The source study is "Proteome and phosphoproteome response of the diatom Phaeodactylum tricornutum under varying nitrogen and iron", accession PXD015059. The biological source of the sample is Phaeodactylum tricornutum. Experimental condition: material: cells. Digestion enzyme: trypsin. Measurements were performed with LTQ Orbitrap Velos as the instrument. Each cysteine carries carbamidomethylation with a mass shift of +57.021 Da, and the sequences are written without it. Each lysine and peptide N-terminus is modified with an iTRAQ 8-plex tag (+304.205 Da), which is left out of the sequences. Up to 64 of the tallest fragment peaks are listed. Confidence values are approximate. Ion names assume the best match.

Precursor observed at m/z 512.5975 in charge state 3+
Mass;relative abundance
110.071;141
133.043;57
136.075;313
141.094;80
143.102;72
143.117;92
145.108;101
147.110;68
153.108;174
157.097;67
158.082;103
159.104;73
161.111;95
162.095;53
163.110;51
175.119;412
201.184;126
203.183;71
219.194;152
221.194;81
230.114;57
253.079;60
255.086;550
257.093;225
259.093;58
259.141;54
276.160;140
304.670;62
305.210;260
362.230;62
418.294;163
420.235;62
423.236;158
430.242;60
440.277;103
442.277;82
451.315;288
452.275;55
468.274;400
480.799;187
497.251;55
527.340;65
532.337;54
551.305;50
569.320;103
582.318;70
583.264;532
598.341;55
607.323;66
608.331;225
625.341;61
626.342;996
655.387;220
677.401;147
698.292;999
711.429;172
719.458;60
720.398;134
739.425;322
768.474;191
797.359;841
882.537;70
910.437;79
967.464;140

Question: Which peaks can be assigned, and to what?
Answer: 175.119 is y1, 423.236 is y3, 583.264 is y4, 698.292 is y5, 797.359 is y6, 910.437 is y7, 967.464 is y8, 468.274 is b1, 569.320 is b2, 626.342 is b3, 739.425 is b4, 259.141 is y2-NH3, 551.305 is b2-H2O, 608.331 is b3-H2O, 440.277 is a1, 598.341 is a3, 711.429 is a4, 133.043 is C(cam) immonium, 136.075 is Y immonium, 305.210 is whole tag

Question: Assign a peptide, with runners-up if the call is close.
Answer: YTGIVDCFTR (0.99)